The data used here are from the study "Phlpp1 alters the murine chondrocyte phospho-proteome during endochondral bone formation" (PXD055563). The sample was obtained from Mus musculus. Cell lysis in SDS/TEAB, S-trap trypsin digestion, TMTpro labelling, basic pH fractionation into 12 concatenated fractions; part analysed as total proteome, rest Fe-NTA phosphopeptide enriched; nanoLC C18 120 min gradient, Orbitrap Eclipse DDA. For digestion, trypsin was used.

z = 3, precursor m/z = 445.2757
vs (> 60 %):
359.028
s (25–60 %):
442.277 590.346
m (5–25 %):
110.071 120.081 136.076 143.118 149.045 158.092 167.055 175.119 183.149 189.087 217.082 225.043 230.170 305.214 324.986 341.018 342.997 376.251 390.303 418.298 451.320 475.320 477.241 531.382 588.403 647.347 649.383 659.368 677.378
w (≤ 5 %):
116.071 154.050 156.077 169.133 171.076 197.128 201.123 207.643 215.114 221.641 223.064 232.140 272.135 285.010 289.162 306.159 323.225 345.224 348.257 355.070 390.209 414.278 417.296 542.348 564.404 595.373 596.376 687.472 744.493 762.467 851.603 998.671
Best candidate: (+304.21)-ILGVGISTGGR [0.99]
Monoisotopic mass: 1332.8050 Da
Error: +0.2 ppm
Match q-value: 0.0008
Source protein: Bifunctional UDP-N-acetylglucosamine 2-epimerase/N-acetylmannosamine kinase (Gne, Q91WG8)
Taxon: Mus musculus
Order taken from the database: none
Peak annotations: {"y1 +R": 175.119, "y2 +G": 232.140, "y3 +G": 289.162, "y4 +T": 390.209, "y5 +S": 477.241, "y7 +GI": 647.347, "b1 +(+304.21)-I": 418.298, "b2 +L": 531.382, "b3 +G": 588.403, "b4 +V": 687.472, "b5 +G": 744.493, "y1-NH3": 158.092, "y2-NH3": 215.114, "y3-NH3": 272.135, "a1": 390.303, "tag ion": 305.214}